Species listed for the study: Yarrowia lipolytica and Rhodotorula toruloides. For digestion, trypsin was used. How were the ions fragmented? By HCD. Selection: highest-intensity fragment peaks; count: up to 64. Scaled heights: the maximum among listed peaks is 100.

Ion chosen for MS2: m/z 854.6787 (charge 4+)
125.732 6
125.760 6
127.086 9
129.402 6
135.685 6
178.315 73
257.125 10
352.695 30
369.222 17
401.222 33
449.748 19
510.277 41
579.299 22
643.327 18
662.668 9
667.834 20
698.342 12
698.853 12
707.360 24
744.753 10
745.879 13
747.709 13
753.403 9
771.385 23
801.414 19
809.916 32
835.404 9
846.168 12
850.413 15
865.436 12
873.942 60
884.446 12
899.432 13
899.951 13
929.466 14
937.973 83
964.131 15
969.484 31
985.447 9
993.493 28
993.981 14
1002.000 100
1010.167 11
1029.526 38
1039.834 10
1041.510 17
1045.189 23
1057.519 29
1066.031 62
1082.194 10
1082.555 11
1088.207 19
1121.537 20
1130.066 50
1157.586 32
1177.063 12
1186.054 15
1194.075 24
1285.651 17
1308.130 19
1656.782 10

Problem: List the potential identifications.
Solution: GPGAARPPPPMQQQQQQQRPPQQMQQQPPR
Reliability: high, 85%
Next best: PGGAARPPPPMQQQQQQQRPPQQMQQQPPR (very low, 15%)
The peaks leave doubt about the order of one residue pair.

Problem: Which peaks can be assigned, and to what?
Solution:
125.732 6 ?
125.760 6 ?
127.086 9 a(2)
129.402 6 ?
135.685 6 ?
178.315 73 ?
257.125 10 QQ internal
352.695 30 b(8)++
369.222 17 y(3)
401.222 33 b(9)++
449.748 19 b(10)++
510.277 41 b(6)
579.299 22 b(12)++
643.327 18 b(13)++
662.668 9 ?
667.834 20 y(11)++
698.342 12 b(14)-H2O++
698.853 12 b(14)-NH3++
707.360 24 b(14)++
744.753 10 ?
745.879 13 y(12)++
747.709 13 ?
753.403 9 y(6)
771.385 23 b(15)++
801.414 19 y(13)-NH3++
809.916 32 y(13)++
835.404 9 b(16)++
846.168 12 ?
850.413 15 precursor-NH3++++
865.436 12 y(14)-NH3++
873.942 60 y(14)++
884.446 12 y(7)
899.432 13 b(17)++
899.951 13 ?
929.466 14 y(15)-NH3++
937.973 83 y(15)++
964.131 15 ?
969.484 31 y(24)+++
985.447 9 ?
993.493 28 y(16)-NH3++
993.981 14 ?
1002.000 100 y(16)++
1010.167 11 ?
1029.526 38 b(11)
1039.834 10 ?
1041.510 17 b(19)++
1045.189 23 y(26)+++
1057.519 29 y(17)-NH3++
1066.031 62 y(17)++
1082.194 10 ?
1082.555 11 ?
1088.207 19 ?
1121.537 20 y(18)-NH3++
1130.066 50 y(18)++
1157.586 32 b(12)
1177.063 12 ?
1186.054 15 ?
1194.075 24 y(19)++
1285.651 17 b(13)
1308.130 19 y(21)++
1656.782 10 ?

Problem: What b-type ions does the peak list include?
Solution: b6, b8, b9, b10, b11, b12, b13, b14, b15, b16, b17 and b19.

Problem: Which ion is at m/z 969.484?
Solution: Peak m/z 969.484 -> y(24)+++: the last 24 residues (PPPPMQQQQQQQRPPQQMQQQPPR), charge 3+.

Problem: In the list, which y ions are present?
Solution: y3, y6, y7, y11, y12, y13, y14, y15, y16, y17, y18, y19, y21, y24 and y26.

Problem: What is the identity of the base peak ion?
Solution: The signal at m/z 1002.000 corresponds to y(16)++, namely the last 16 residues (QQQQRPPQQMQQQPPR), charge 2+.